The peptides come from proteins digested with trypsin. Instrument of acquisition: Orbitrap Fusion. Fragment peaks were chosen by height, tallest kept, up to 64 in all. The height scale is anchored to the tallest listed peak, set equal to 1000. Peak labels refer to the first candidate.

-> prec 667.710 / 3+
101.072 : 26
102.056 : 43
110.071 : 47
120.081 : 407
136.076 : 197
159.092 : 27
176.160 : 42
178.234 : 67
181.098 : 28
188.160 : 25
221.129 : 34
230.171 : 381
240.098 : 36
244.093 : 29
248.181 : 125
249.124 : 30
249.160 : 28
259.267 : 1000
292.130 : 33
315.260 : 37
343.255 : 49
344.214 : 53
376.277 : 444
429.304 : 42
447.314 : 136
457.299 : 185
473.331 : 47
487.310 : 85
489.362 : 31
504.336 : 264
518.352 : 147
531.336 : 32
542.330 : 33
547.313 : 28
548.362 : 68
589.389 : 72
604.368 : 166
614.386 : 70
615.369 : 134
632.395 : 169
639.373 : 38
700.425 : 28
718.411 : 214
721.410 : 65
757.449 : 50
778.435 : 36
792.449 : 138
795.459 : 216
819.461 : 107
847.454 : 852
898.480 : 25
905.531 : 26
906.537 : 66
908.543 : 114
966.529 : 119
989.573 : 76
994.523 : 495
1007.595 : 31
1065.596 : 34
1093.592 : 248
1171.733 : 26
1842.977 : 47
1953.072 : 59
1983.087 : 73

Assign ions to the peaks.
{"376.277": "y1", "504.336": "y2", "632.395": "y3", "795.459": "y4", "908.543": "y5", "344.214": "b1", "457.299": "b2", "604.368": "b3", "718.411": "b4", "847.454": "b5", "994.523": "b6", "1093.592": "b7", "487.310": "y2-NH3", "614.386": "y3-H2O", "615.369": "y3-NH3", "778.435": "y4-NH3", "429.304": "a2", "819.461": "a5", "966.529": "a6", "1065.596": "a7", "244.093": "int(NE)", "292.130": "int(YQ)", "101.072": "Q immonium", "102.056": "E immonium", "120.081": "F immonium", "136.076": "Y immonium", "230.171": "whole tag"}

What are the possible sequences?
[TMT6plex]-NIFNEFVIYQQK[TMT6plex] (firm, 99%)

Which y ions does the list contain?
y1, y2, y3, y4 and y5.